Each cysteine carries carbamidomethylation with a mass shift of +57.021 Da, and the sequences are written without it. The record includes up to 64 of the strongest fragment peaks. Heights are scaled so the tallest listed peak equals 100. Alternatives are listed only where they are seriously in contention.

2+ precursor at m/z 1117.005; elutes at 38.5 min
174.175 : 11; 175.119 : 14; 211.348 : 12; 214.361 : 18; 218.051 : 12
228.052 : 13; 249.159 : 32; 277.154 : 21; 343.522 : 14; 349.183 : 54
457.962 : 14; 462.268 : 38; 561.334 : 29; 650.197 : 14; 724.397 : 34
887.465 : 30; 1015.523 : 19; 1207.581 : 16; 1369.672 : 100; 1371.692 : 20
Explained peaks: [(1369.672, "y11"), (349.183, "y3"), (462.268, "y4"), (724.397, "y6"), (249.159, "a2"), (887.465, "y7"), (561.334, "y5"), (277.154, "b2"), (1015.523, "y8"), (175.119, "y1")]
Best match: YLENDNDPEQQYYVISSR - 99%
Modified residues: none
Calculated mass: 2231.9971 Da
Intensity explained: 72%
Bonds covered: 9 of 17
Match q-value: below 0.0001
Species: Flavobacterium johnsoniae
Stretches of unproven order: Y1-L2, E3-D7, P8-Q10

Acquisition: The sample analysed here came from Flavobacterium johnsoniae UW101. Sample details: strain: UW101; extract: SDS-PAGE gel bands, trypsin digest. For digestion, trypsin was used. The instrument in this experiment was Orbitrap Fusion Lumos.